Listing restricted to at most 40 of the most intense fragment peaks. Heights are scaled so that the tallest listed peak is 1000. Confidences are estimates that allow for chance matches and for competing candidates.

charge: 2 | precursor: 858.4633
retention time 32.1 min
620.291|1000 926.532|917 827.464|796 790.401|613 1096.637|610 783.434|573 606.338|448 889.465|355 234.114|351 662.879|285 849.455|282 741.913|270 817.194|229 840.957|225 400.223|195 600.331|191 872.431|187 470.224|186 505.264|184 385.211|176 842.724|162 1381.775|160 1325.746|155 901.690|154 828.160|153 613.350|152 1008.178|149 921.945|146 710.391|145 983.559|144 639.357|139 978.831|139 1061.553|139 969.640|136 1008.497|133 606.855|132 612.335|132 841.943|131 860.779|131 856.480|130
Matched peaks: 505.264 [y5] | 620.291 [y6 +D] | 790.401 [y8 +GI] | 889.465 [y9 +V] | 600.331 [b6] | 827.464 [b9 +GAV] | 926.532 [b10 +V] | 983.559 [b11 +G] | 1096.637 [b12 +I] | 606.338 [b13++ +D] | 662.879 [b14++ +L] | 1381.775 [b15 +G] | 741.913 [b16++ +T] | 872.431 [y9-NH3] | 710.391 [b8-H2O] | 783.434 [b17-H2O++] | 849.455 [prec-H2O++] | 385.211 [internal VGID]
Best hit: ASEAIKGAVVGIDLGTTN
Est. probability: 0.99
Mods: none | Formula: C73H126N20O27 | Error: +1.1 ppm | Matched intensity: 67% | Source protein: Stress-70 protein, mitochondrial (Hspa9, P38647) | Position in protein: 47-64 | Observed mass: 1714.912 Da | Order taken from the database: A1-K6, G7-V9, T17-N18

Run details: Species: Mus musculus. Sample conditions: material: liver; extract: endogenous peptide extract. The analysis was done without digesting the sample with a protease. The data come from timsTOF HT.